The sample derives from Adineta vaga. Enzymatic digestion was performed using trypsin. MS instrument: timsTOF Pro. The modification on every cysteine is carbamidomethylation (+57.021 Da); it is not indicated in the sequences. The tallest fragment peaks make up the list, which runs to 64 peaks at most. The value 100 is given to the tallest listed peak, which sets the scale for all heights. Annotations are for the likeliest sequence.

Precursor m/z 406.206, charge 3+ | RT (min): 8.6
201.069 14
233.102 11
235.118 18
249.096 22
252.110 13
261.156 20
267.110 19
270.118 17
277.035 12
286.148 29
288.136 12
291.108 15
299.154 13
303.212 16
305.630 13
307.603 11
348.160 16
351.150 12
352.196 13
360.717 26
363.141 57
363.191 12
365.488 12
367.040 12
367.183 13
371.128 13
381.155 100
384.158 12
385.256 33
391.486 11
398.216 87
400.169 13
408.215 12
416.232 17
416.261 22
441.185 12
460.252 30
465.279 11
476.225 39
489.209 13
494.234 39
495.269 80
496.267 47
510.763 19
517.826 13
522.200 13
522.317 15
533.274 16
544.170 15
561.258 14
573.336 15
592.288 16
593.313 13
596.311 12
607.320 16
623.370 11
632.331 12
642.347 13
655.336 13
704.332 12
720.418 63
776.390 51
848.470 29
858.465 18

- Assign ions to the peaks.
  y2 +NK = 261.156 | y3 +H = 398.216 | y4 +P = 495.269 | b2 +EH = 267.110 | b3 +N = 381.155 | b4 +L = 494.234 | b5 +L = 607.320 | y5-H2O = 592.288 | b2-H2O = 249.096 | b3-H2O = 363.141 | b4-H2O = 476.225 | b6-H2O = 704.332

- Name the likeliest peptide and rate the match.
  EHNLLDPHNK
Probability correct: 99%
Alternatives: none found

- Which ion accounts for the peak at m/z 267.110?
  The ion b2 gives the peak at m/z 267.110; it corresponds to the first 2 residues (EH), charge 1+.

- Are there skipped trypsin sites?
  Zero missed sites.

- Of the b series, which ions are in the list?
  b2, b3, b4 and b5.